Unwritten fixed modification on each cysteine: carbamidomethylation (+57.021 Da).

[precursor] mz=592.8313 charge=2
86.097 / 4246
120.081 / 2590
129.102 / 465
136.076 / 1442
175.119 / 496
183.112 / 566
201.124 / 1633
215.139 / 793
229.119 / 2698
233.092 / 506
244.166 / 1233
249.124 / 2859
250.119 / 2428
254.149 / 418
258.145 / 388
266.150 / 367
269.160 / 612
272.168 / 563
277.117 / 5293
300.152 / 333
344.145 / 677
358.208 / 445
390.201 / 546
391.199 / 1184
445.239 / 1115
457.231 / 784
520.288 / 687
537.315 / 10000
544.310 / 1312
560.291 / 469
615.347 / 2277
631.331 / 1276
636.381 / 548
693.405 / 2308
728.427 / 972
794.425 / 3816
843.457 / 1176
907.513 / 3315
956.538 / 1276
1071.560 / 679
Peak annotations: y2 +PK = 244.166; y3 +N = 358.208; y4 +S = 445.239; y5 +V = 544.310; y6 +A = 615.347; y7 +L = 728.427; y8 +D = 843.457; y9 +L = 956.538; y10 +D = 1071.560; b2 +ID = 229.119; b4 +LD = 457.231; y1-H2O = 129.102; a2 = 201.124; int AVS = 258.145; int DLD = 344.145; imm L/I = 86.097
Best hit: IDLDLAVSNPK, 99%
PTMs: none | Monoisotopic mass: 1183.6449 Da | Cleavages seen: 9 of 10 | Precursor neutral mass: 1183.648 Da

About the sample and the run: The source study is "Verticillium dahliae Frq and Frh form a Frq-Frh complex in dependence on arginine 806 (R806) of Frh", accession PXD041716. Material from Verticillium dahliae JR2 was analysed. Recorded for this sample: strain: JR2; material: mycelium; medium: simulated xylem medium; time: 2 days; extract: GFP pull-down eluate. The peptides come from proteins digested with trypsin. These spectra were measured on Q Exactive HF. Fragment peaks have been charge-reduced to 1+ wherever their charge could be determined.